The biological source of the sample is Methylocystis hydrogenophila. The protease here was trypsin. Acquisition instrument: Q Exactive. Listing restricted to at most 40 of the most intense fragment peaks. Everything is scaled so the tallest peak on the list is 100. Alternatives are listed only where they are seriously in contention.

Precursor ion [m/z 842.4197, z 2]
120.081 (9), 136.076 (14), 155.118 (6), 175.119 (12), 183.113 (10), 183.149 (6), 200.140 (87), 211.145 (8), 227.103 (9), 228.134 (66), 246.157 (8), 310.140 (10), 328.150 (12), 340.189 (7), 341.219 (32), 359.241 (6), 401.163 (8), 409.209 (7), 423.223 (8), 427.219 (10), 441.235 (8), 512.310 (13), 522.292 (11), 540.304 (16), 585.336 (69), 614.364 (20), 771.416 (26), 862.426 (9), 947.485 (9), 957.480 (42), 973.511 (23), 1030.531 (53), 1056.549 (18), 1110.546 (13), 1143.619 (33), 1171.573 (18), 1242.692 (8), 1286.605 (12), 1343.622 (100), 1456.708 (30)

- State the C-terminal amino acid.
  R, arginine.

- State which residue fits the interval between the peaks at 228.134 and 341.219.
  The separation is 113.085, consistent with leucine or isoleucine (L/I) at residue mass 113.084.

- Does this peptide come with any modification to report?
  No, none to report.

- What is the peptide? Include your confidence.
  NLIGDDVDAWPELAR, very strong, 99%

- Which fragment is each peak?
  175.119 is y1 | 200.140 is a2 | 227.103 is int. PE | 228.134 is b2 | 246.157 is y2 | 340.189 is int. PEL | 341.219 is b3 | 359.241 is y3 | 585.336 is y5 | 771.416 is y6 | 957.480 is y8 | 1056.549 is y9 | 1171.573 is y10 | 1286.605 is y11 | 1343.622 is y12 | 1456.708 is y13

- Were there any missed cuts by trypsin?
  None present.

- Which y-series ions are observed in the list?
  y1, y2, y3, y5, y6, y8, y9, y10, y11, y12 and y13.